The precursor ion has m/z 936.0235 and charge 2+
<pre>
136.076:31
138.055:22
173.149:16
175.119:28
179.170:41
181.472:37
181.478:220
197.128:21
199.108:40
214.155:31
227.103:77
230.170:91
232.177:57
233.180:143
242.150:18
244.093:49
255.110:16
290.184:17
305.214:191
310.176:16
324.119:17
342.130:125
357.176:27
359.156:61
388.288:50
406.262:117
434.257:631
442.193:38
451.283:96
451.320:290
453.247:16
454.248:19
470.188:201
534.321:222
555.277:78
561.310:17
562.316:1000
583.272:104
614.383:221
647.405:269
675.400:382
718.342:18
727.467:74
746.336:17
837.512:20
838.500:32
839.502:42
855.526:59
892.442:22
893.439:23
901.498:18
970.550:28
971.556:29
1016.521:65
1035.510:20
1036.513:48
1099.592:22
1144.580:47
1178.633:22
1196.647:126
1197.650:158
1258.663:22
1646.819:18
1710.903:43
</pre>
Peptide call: [TMTpro]-EQIPEDQLYK[TMTpro], probability 99%
Mods: a TMTpro tag on the N-terminus and a TMTpro tag on K10
Formula: C72[13C]14H137N15[15N]4O26
Protein's organism: Mus musculus
Neutral mass: 1870.032 Da
Order not shown by the fragments: none
Matched peaks:
- y1, 451.320
- y2, 614.383
- y3, 727.467
- y4, 855.526
- y5, 970.550
- y6, 1099.592
- y7, 1196.647
- b1, 434.257
- b2, 562.316
- b3, 675.400
- b5, 901.498
- b6, 1016.521
- b7, 1144.580
- y4-H2O, 837.512
- y4-NH3, 838.500
- y7-H2O, 1178.633
- a1, 406.262
- a2, 534.321
- a3, 647.405
- internal PE-CO, 199.108
- internal QI-CO, 214.155
- internal PE, 227.103
- internal QI, 242.150
- internal DQ, 244.093
- internal PED-H2O, 324.119
- internal PED, 342.130
- internal DQL, 357.176
- internal PEDQ, 470.188
- internal PEDQL, 583.272
- internal PEDQLY, 746.336
- Imm-Y, 136.076
- tag ion, 305.214
- y5 iso1, 971.556
- y7 iso1, 1197.650

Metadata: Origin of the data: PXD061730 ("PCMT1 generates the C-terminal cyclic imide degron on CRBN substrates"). Species in the dataset: Homo sapiens and Mus musculus. Proteins were subjected to digestion with trypsin. Acquisition details: instrument Orbitrap Eclipse, fragmentation HCD.